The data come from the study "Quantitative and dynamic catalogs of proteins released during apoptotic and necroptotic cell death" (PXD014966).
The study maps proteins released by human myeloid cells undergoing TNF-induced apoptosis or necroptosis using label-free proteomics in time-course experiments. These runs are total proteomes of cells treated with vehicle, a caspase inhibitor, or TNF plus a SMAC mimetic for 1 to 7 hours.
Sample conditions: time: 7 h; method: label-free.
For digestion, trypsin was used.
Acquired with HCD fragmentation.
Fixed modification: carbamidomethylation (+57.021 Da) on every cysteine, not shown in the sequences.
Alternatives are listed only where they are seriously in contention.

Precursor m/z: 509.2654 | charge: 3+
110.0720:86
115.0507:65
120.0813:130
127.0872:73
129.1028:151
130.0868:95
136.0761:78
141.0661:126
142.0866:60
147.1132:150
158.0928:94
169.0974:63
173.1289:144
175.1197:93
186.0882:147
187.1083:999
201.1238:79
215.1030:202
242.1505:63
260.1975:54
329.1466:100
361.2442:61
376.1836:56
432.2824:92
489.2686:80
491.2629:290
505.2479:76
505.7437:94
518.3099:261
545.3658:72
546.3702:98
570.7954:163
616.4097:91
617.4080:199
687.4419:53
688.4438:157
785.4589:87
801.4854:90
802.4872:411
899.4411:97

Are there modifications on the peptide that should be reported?
The answer is no.

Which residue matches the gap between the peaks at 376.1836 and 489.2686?
Here the gap is 113.0850, a match for leucine or isoleucine (L/I) with its residue mass of 113.0841.

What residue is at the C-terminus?
Lysine (K)

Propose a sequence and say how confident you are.
GGASIIQCHILNDK
Probability correct: 0.99
Close rivals: none found

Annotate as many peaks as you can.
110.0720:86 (H immonium)
115.0507:65 (b2)
120.0813:130 (n/a)
127.0872:73 (n/a)
129.1028:151 (y1-H2O)
130.0868:95 (y1-NH3)
136.0761:78 (n/a)
141.0661:126 (n/a)
142.0866:60 (n/a)
147.1132:150 (y1)
158.0928:94 (a3)
169.0974:63 (n/a)
173.1289:144 (n/a)
175.1197:93 (n/a)
186.0882:147 (b3)
187.1083:999 (n/a)
201.1238:79 (n/a)
215.1030:202 (n/a)
242.1505:63 (n/a)
260.1975:54 (n/a)
329.1466:100 (n/a)
361.2442:61 (n/a)
376.1836:56 (y3)
432.2824:92 (n/a)
489.2686:80 (y4)
491.2629:290 (n/a)
505.2479:76 (y8-H2O²⁺)
505.7437:94 (y8-NH3²⁺)
518.3099:261 (n/a)
545.3658:72 (n/a)
546.3702:98 (n/a)
570.7954:163 (y9²⁺)
616.4097:91 (n/a)
617.4080:199 (n/a)
687.4419:53 (n/a)
688.4438:157 (n/a)
785.4589:87 (n/a)
801.4854:90 (n/a)
802.4872:411 (n/a)
899.4411:97 (y7)

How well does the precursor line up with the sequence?
Calc. m/z 509.2646, error +1.6 ppm.